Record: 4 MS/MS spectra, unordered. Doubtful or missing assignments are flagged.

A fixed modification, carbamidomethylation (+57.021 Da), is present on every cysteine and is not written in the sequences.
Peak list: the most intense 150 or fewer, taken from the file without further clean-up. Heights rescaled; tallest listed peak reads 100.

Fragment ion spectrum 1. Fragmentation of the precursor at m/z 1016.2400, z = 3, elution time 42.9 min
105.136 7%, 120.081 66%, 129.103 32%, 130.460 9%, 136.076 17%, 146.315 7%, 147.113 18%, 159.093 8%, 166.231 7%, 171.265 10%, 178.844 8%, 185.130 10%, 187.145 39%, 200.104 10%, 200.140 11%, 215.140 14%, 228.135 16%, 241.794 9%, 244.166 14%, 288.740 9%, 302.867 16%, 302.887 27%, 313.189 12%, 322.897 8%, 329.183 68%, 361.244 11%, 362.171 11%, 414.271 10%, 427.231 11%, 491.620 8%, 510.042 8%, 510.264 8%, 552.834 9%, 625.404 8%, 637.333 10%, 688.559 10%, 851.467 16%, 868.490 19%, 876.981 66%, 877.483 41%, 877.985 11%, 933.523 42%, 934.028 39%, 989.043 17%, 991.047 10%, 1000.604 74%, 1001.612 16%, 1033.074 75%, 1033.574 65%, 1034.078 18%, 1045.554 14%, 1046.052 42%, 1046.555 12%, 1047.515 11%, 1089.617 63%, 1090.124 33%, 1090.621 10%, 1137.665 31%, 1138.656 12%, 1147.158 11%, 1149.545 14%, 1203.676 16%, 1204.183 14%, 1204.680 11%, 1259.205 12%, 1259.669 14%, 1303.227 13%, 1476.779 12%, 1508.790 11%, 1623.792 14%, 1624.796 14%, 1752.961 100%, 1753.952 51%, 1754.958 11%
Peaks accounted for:
147.113	y1
361.244	y3
1000.604	y9
1137.665	y10
1752.961	y15
876.981	y15 2+
933.523	y16 2+
1033.074	y18 2+
1089.617	y19 2+
215.140	b2
329.183	b3
868.490	b8
129.103	y1-H2O
989.043	y17-NH3 2+
851.467	b8-NH3
187.145	a2
185.130	int(LA)
200.104	int(AQ)
200.140	int(LN-CO)
228.135	int(LN)
313.189	int(LAQ)
427.231	int(NLAQ)
120.081	F immonium
877.483	y15 2+ isotope
877.985	y15 2+ 2nd isotope
934.028	y16 2+ isotope
1001.612	y9 isotope
1033.574	y18 2+ isotope
1034.078	y18 2+ 2nd isotope
1090.124	y19 2+ isotope
1090.621	y19 2+ 2nd isotope
1753.952	y15 isotope
1754.958	y15 2nd isotope
Rank 1: TLNLAQNLLAQLPEELFHPLTSLQTLK via the M+1 peak
Confidence: 0.50
Alternatives: TLNLAQN[Deamidated]LLAQLPEELFHPLTSLQTLK [0.40]
Measured neutral mass: 3045.698 Da (M+1 peak)

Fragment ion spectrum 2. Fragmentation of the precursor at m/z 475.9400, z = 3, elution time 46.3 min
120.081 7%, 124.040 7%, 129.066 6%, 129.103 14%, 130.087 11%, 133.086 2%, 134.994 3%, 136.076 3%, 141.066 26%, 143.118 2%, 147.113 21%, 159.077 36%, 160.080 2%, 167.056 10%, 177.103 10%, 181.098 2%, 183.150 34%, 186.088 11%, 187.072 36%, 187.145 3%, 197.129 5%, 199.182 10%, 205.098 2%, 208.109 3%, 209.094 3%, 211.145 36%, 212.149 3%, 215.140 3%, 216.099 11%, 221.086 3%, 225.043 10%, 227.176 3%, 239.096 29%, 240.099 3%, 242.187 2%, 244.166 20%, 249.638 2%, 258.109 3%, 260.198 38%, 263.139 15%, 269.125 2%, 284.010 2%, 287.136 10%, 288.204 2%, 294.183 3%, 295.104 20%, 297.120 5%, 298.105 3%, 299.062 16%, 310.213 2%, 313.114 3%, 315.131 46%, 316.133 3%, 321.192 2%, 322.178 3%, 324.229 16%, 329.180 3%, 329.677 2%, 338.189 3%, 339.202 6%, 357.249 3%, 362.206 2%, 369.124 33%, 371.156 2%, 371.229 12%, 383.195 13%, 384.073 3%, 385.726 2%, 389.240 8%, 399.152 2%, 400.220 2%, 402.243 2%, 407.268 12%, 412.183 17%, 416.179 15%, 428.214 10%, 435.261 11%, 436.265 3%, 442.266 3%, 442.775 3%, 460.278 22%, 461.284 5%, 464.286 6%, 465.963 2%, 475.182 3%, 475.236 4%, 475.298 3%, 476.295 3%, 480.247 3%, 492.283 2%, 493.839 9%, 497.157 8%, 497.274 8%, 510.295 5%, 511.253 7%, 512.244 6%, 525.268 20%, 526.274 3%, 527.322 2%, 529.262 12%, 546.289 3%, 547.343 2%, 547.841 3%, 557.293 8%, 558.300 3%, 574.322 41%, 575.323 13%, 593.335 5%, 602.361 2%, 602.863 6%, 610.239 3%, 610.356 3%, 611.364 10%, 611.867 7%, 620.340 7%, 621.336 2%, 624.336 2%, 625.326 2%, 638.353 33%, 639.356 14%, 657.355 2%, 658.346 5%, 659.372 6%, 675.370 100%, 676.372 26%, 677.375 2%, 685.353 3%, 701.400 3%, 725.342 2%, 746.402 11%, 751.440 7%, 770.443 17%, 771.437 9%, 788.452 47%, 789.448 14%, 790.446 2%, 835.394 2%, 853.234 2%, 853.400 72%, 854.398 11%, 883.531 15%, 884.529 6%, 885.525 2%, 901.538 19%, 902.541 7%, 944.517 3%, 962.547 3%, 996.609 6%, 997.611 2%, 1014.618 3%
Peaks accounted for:
147.113	y1
260.198	y2
389.240	y3
460.278	y4
574.322	y5
675.370	y6
338.189	y6 2+
788.452	y7
901.538	y8
1014.618	y9
187.072	b2
315.131	b3
412.183	b4
525.268	b5
638.353	b6
751.440	b7
129.103	y1-H2O
130.087	y1-NH3
242.187	y2-H2O
371.229	y3-H2O
442.266	y4-H2O
557.293	y5-NH3
657.355	y6-H2O
658.346	y6-NH3
329.180	y6-H2O 2+
329.677	y6-NH3 2+
770.443	y7-H2O
385.726	y7-H2O 2+
883.531	y8-H2O
996.609	y9-H2O
611.364	y11-H2O 2+
297.120	b3-H2O
298.105	b3-NH3
620.340	b6-H2O
159.077	a2
287.136	a3
497.274	a5
610.356	a6
183.150	int(PL-CO)
186.088	int(NA)
187.145	int(LT-CO)
197.129	int(LT-H2O)
199.182	int(LL-CO)
211.145	int(PL)
215.140	int(LT)
216.099	int(TN)
227.176	int(LL)
240.099	int(EQ-H2O)
258.109	int(EQ)
324.229	int(PLL)
339.202	int(QPL)
400.220	int(LTNA)
416.179	int(TNAE)
428.214	int(NAEL)
160.080	a2 isotope
212.149	int(PL) isotope
316.133	b3 isotope
461.284	y4 isotope
526.274	b5 isotope
558.300	y5-NH3 isotope
575.323	y5 isotope
611.867	y11-H2O 2+ isotope
639.356	b6 isotope
676.372	y6 isotope
677.375	y6 2nd isotope
884.529	y8-H2O isotope
885.525	y8-H2O 2nd isotope
902.541	y8 isotope
997.611	y9-H2O isotope
Rank 1: GEQPLLLTNAELK
Confidence: 0.99
Elemental formula: C63H108N16O21 | Error: +7.5 ppm | Measured neutral mass: 1424.798 Da

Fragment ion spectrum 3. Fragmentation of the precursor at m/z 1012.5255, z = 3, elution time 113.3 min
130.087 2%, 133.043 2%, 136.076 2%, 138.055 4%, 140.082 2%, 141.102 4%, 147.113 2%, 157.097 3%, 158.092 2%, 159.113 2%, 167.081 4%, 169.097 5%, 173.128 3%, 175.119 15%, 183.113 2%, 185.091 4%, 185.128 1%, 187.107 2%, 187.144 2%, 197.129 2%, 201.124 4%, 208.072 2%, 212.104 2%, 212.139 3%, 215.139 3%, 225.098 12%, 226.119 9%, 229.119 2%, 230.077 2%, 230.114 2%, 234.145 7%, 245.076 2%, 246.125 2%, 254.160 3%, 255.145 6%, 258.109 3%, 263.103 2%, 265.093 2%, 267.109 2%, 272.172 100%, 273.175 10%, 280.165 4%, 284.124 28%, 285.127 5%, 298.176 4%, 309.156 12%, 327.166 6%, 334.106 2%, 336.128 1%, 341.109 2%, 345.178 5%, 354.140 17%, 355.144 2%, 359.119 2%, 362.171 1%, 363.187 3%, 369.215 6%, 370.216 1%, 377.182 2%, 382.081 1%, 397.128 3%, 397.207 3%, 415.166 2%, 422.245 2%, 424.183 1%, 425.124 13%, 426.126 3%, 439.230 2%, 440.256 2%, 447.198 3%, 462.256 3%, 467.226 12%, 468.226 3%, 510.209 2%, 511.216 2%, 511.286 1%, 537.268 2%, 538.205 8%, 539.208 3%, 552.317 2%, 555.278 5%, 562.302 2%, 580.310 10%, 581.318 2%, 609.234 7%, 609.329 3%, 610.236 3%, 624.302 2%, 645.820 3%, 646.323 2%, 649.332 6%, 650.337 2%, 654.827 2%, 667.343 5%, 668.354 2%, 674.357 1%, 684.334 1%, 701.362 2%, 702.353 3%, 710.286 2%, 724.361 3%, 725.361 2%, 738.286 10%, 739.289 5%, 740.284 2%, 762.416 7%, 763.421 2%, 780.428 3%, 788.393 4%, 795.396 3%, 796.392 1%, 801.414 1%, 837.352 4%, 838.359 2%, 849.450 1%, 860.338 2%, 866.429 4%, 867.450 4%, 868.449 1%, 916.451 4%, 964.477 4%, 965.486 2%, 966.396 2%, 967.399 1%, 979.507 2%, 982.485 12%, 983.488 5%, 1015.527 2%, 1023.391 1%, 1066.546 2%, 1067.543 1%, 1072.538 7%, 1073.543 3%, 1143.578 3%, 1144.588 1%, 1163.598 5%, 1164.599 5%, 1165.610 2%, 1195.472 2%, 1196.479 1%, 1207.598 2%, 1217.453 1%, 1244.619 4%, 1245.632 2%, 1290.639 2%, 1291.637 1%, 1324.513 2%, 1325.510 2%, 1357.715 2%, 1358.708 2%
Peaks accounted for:
175.119	y1
272.172	y2
701.362	y6
788.393	y7
916.451	y8
1015.527	y9
1072.538	y10
1143.578	y11
1244.619	y12
1357.715	y13
225.098	b2
354.140	b3
467.226	b4
580.310	b5
667.343	b6
780.428	b7
867.450	b8
982.485	b9
1207.598	b11
654.827	b12 2+
158.092	y1-NH3
254.160	y2-H2O
255.145	y2-NH3
684.334	y6-NH3
336.128	b3-H2O
562.302	b5-H2O
649.332	b6-H2O
762.416	b7-H2O
849.450	b8-H2O
964.477	b9-H2O
1290.639	b12-H2O
645.820	b12-H2O 2+
439.230	a4
552.317	a5
157.097	int(GV)
159.113	int(SV-CO)
169.097	int(SV-H2O)
173.128	int(LS-CO)
183.113	int(LS-H2O)
185.128	int(LA)
187.107	int(SV)
187.144	int(TL-CO)
197.129	int(TL-H2O)
201.124	int(LS)
212.104	int(QT-H2O)
215.139	int(TL)
226.119	int(PQ)
230.077	int(ND)
230.114	int(QT)
267.109	int(HE)
309.156	int(PQT-H2O)
327.166	int(PQT)
511.286	int(PQTLA)
273.175	y2 isotope
355.144	b3 isotope
468.226	b4 isotope
581.318	b5 isotope
646.323	b12-H2O 2+ isotope
650.337	b6-H2O isotope
763.421	b7-H2O isotope
868.449	b8 isotope
965.486	b9-H2O isotope
983.488	b9 isotope
1073.543	y10 isotope
1144.588	y11 isotope
1245.632	y12 isotope
1291.637	b12-H2O isotope
1358.708	y13 isotope
Rank 1: SHEILSISDPQTLASVLTAGVQSSLNDPR
Confidence: 0.99
Elemental formula: C129H215N37O47 | Error: -0.8 ppm | Measured neutral mass: 3034.555 Da

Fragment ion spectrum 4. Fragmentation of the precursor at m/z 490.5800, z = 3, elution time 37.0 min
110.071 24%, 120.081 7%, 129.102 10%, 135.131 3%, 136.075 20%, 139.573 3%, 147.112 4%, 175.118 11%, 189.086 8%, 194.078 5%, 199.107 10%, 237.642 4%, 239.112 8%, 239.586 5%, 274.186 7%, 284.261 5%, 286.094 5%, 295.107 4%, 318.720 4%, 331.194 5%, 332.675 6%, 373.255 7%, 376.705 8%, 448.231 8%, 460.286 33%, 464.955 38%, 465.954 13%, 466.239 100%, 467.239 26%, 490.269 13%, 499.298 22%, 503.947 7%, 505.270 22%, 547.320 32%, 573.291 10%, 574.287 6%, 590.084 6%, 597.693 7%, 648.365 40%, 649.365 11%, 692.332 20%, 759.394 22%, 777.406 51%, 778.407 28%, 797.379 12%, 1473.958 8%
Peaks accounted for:
175.118	y1
274.186	y2
373.255	y3
460.286	y4
547.320	y5
648.365	y6
777.406	y7
239.112	b2
466.239	b4
692.332	b6
759.394	y7-H2O
448.231	b4-H2O
189.086	int(TS)
110.071	H immonium
467.239	b4 isotope
649.365	y6 isotope
778.407	y7 isotope
Rank 1: HTLNPEETSSVVR via the M+1 peak
Confidence: 0.90
Elemental formula: C61H101N19O23 | Measured neutral mass: 1468.718 Da (M+1 peak)

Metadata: The analysed material came from Homo sapiens. Digest: trypsin. Spectra were acquired by HCD fragmentation.